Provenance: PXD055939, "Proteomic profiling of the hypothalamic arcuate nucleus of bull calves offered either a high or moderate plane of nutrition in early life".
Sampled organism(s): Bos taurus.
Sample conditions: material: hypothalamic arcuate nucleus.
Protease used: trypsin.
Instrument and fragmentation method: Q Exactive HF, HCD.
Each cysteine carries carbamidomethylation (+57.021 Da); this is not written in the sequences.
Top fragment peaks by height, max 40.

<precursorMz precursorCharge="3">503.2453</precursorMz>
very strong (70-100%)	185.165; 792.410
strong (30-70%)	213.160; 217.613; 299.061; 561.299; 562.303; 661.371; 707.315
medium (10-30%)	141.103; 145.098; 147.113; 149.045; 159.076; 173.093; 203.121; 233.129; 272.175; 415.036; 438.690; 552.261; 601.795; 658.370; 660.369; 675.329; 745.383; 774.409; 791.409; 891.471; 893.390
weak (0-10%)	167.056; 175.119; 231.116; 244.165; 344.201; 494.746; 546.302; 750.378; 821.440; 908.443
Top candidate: ASFVDTHTVCGVSK (highly likely)
Modifications: only the fixed ones
Formula: C64H102N18O22S
Calculated monoisotopic mass: 1506.7137 Da
Precursor error: +0.3 ppm
Bond coverage: 6 of 13
Precursor neutral mass: 1506.714 Da
Order not shown by the fragments: A1-S2, T6-H7, T8-S13
Peak labels: 147.11 = y1; 601.80 = y11++; 159.08 = b2; 675.33 = y12++; 552.26 = y10++; 494.75 = y9++; 750.38 = y7
Another precursor seems to contribute: VIMVGSGGVGK (2+), giving 213.16 = b2; 344.20 = b3; 561.30 = y7; 660.37 = y8; 791.41 = y9